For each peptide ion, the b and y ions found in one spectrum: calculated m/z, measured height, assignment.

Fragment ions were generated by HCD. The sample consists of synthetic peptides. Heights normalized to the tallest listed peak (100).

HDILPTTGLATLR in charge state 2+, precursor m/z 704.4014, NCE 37
> 175.119 / 9 (y1)
> 253.093 / 77 (b2)
> 366.177 / 45 (b3)
> 389.251 / 2 (y3)
> 460.288 / 2 (y4)
> 479.261 / 13 (b4)
> 630.393 / 3 (y6)
> 731.441 / 3 (y7)
> 832.489 / 6 (y8)
> 929.541 / 100 (y9)
> 1042.625 / 27 (y10)
> 1155.710 / 24 (y11)
> 1270.737 / 19 (y12)

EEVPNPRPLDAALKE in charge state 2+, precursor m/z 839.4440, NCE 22
> 148.060 / 2 (y1)
> 259.092 / 25 (b2)
> 276.155 / 65 (y2)
> 358.161 / 13 (b3)
> 389.239 / 16 (y3)
> 460.277 / 3 (y4)
> 531.314 / 39 (y5)
> 569.257 / 3 (b5)
> 609.809 / 3 (b11(2+))
> 645.328 / 23 (b12(2+))
> 646.341 / 3 (y6)
> 660.867 / 100 (y12(2+))
> 701.870 / 25 (b13(2+))
> 710.401 / 85 (y13(2+))
> 765.917 / 43 (b14(2+))
> 774.923 / 23 (y14(2+))
> 822.410 / 7 (b7)
> 856.477 / 4 (y8)
> 1032.547 / 3 (b9)
> 1109.631 / 5 (y10)
> 1147.574 / 26 (b10)
> 1218.611 / 3 (b11)
> 1289.648 / 20 (b12)
> 1320.727 / 18 (y12)
> 1402.733 / 58 (b13)

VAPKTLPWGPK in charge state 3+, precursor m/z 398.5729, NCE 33
> 147.113 / 11 (y1)
> 171.113 / 29 (b2)
> 244.166 / 27 (y2)
> 292.663 / 10 (y5(2+))
> 301.187 / 58 (y3)
> 396.261 / 2 (b4)
> 463.777 / 11 (y8(2+))
> 487.266 / 33 (y4)
> 497.308 / 5 (b5)
> 512.303 / 16 (y9(2+))
> 547.821 / 4 (y10(2+))
> 584.319 / 100 (y5)
> 610.392 / 4 (b6)
> 697.403 / 19 (y6)
> 798.451 / 62 (y7)
> 926.546 / 23 (y8)
> 1023.599 / 1 (y9)

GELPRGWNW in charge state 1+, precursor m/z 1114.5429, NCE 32
> 187.071 / 2 (b2)
> 300.155 / 3 (b3)
> 319.140 / 3 (y2)
> 553.309 / 13 (b5)
> 610.331 / 3 (b6)
> 796.410 / 2 (b7)
> 815.395 / 14 (y6)
> 910.453 / 12 (b8)
> 928.479 / 100 (y7)

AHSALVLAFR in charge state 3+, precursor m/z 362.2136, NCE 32
> 175.119 / 42 (y1)
> 209.103 / 36 (b2)
> 253.658 / 2 (y4(2+))
> 296.135 / 19 (b3)
> 322.187 / 34 (y2)
> 367.172 / 39 (b4)
> 393.224 / 100 (y3)
> 480.257 / 52 (b5)
> 506.309 / 79 (y4)
> 579.325 / 16 (b6)
> 605.377 / 6 (y5)

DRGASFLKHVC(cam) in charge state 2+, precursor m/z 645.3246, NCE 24
> 415.176 / 25 (y3)
> 506.770 / 12 (b9(2+))
> 556.304 / 100 (b10(2+))
> 587.811 / 25 (y10(2+))
> 875.473 / 25 (b8)

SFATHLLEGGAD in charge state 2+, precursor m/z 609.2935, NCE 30
> 134.045 / 74 (y1)
> 205.082 / 75 (y2)
> 235.108 / 30 (b2)
> 262.103 / 7 (y3)
> 306.145 / 6 (b3)
> 319.125 / 29 (y4)
> 448.167 / 17 (y5)
> 478.745 / 7 (b9(2+))
> 507.256 / 13 (b10(2+))
> 544.251 / 25 (b5)
> 657.336 / 68 (b6)
> 770.420 / 48 (b7)
> 811.394 / 5 (y8)
> 899.462 / 54 (b8)
> 912.442 / 9 (y9)
> 956.484 / 20 (b9)
> 983.479 / 23 (y10)
> 1013.505 / 100 (b10)
> 1084.542 / 20 (b11)

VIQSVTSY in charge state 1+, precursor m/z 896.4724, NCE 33
> 182.081 / 9 (y1)
> 213.160 / 63 (b2)
> 269.113 / 18 (y2)
> 341.218 / 100 (b3)
> 370.161 / 16 (y3)
> 428.250 / 65 (b4)
> 527.319 / 5 (b5)
> 628.366 / 9 (b6)
> 684.320 / 2 (y6)

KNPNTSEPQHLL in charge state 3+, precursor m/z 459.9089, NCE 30
> 132.102 / 15 (y1)
> 227.624 / 3 (b4(2+))
> 243.145 / 10 (b2)
> 245.186 / 8 (y2)
> 278.148 / 3 (b5(2+))
> 304.182 / 67 (y5(2+))
> 340.198 / 3 (b3)
> 382.245 / 51 (y3)
> 454.241 / 26 (b4)
> 510.303 / 7 (y4)
> 555.289 / 33 (b5)
> 568.291 / 3 (y10(2+))
> 607.356 / 100 (y5)
> 625.312 / 14 (y11(2+))
> 642.321 / 18 (b6)
> 736.399 / 6 (y6)
> 771.363 / 16 (b7)
> 823.431 / 4 (y7)

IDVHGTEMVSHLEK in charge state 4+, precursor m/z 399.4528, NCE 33
> 147.113 / 44 (y1)
> 229.118 / 16 (b2)
> 233.126 / 3 (b4(2+))
> 263.653 / 21 (y4(2+))
> 276.155 / 16 (y2)
> 307.169 / 21 (y5(2+))
> 312.161 / 2 (b6(2+))
> 356.703 / 8 (y6(2+))
> 389.239 / 39 (y3)
> 422.223 / 3 (y7(2+))
> 423.208 / 32 (y11(3+))
> 486.745 / 2 (y8(2+))
> 494.573 / 6 (y13(3+))
> 526.298 / 29 (y4)
> 565.779 / 9 (y10(2+))
> 613.330 / 100 (y5)
> 634.309 / 21 (y11(2+))
> 712.399 / 40 (y6)
> 843.439 / 13 (y7)
> 972.482 / 5 (y8)
> 1073.530 / 2 (y9)
> 1130.551 / 3 (y10)

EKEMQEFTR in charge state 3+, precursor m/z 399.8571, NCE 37
> 175.119 / 83 (y1)
> 212.121 / 2 (y3(2+))
> 258.145 / 11 (b2)
> 276.167 / 82 (y2)
> 323.647 / 1 (b5(2+))
> 387.187 / 21 (b3)
> 423.235 / 100 (y3)
> 552.278 / 47 (y4)
> 680.336 / 6 (y5)
> 811.377 / 2 (y6)
> 940.419 / 2 (y7)

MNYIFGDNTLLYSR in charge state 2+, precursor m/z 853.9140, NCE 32
> 175.119 / 7 (y1)
> 246.091 / 74 (b2)
> 262.151 / 7 (y2)
> 409.154 / 51 (b3)
> 425.214 / 12 (y3)
> 538.298 / 11 (y4)
> 752.430 / 5 (y6)
> 866.473 / 20 (y7)
> 981.500 / 6 (y8)
> 1038.521 / 57 (y9)
> 1185.590 / 100 (y10)
> 1298.674 / 30 (y11)
> 1461.737 / 12 (y12)

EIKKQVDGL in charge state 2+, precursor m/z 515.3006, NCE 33
> 132.102 / 56 (y1)
> 189.123 / 70 (y2)
> 243.134 / 14 (b2)
> 304.150 / 19 (y3)
> 371.229 / 8 (b3)
> 394.237 / 45 (y7(2+))
> 421.243 / 12 (b7(2+))
> 449.753 / 37 (b8(2+))
> 450.779 / 27 (y8(2+))
> 499.324 / 9 (b4)
> 531.277 / 13 (y5)
> 627.382 / 8 (b5)
> 659.372 / 69 (y6)
> 726.451 / 18 (b6)
> 787.467 / 100 (y7)
> 841.478 / 15 (b7)
> 898.499 / 15 (b8)